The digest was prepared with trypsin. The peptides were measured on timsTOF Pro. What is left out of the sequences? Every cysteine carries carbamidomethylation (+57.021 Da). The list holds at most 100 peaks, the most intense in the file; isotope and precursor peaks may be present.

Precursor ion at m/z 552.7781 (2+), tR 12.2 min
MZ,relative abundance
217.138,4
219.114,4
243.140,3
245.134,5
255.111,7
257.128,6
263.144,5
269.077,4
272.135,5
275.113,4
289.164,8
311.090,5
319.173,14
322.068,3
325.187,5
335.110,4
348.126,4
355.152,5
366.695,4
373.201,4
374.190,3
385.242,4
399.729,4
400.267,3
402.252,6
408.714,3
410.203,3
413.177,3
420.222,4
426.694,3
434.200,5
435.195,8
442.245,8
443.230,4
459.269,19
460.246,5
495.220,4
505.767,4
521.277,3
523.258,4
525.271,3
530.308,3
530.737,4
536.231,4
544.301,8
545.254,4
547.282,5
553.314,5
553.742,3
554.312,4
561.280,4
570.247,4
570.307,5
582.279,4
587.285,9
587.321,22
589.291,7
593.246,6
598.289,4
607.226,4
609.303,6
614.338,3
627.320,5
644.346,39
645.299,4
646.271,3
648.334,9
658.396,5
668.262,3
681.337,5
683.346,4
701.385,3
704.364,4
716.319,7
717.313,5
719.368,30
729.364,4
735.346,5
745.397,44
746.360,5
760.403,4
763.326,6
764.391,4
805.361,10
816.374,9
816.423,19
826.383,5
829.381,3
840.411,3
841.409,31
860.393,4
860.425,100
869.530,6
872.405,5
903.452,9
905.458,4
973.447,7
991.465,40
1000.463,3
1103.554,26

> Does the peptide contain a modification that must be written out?
No.

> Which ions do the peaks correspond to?
| m/z | ion |
|---|---|
| 217.14 | a2 |
| 245.13 | b2 |
| 272.14 | y2-NH3 |
| 289.16 | y2 |
| 348.13 | internal MDT |
| 373.20 | y7++ |
| 402.25 | y3 |
| 442.25 | y4-NH3 |
| 459.27 | y4 |
| 570.31 | y5-NH3 |
| 587.32 | y5 |
| 627.32 | y6-NH3 |
| 644.35 | y6 |
| 745.40 | y7 |
| 860.43 | y8 |
| 973.45 | y9-H2O |
| 991.47 | y9 |

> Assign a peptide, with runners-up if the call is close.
{"LMDTGQGLNR": "99%"}

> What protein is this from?
Non-canonical E2 ubiquitin-conjugating enzyme C-terminal domain-containing protein (PBANKA_1426100, A0A509AUX4), residues 448 to 457.